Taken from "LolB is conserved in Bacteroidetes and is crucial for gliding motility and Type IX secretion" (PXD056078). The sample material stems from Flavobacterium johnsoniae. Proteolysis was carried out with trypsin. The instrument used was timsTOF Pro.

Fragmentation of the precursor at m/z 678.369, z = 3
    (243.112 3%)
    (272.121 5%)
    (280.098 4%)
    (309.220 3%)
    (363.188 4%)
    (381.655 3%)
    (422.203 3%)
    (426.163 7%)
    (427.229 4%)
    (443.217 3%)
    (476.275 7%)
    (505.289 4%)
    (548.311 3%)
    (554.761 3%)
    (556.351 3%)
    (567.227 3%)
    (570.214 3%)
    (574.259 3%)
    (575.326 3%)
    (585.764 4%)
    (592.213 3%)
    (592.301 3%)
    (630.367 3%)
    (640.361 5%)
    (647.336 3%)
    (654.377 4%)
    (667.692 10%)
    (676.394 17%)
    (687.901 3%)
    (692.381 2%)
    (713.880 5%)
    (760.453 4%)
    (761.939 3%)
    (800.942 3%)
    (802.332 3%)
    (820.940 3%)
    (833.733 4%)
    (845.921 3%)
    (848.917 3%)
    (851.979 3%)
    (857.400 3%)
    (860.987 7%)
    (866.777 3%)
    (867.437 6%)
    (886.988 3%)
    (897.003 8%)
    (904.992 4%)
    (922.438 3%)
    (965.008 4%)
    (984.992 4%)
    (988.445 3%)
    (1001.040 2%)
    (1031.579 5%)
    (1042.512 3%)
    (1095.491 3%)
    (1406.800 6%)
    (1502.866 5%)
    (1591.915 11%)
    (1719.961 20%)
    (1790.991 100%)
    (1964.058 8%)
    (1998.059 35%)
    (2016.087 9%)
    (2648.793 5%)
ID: NQAEALFLDKNISLISEK (fairly high)
Modifications: none
Explained intensity: 45%
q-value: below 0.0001
Protein match: Outer membrane efflux protein (Fjoh_4293, A5FBX4)
Protein positions: 16-33
Protein's organism: Flavobacterium johnsoniae
Stretches of unproven order: E4-A5, L8-I12, S13-L14, S16-K18
Peak assignments: 363.188 = y3, 476.275 = y4, 676.394 = y6, 630.367 = y11(2+), 1406.800 = y12, 760.453 = y13(2+), 1719.961 = y15, 1790.991 = y16, 640.361 = y17(3+), 243.112 = b2, 1502.866 = y13-NH3, 851.979 = y15-NH3(2+), 886.988 = y16-H2O(2+), 426.163 = b4-NH3, 713.880 = b13-H2O(2+)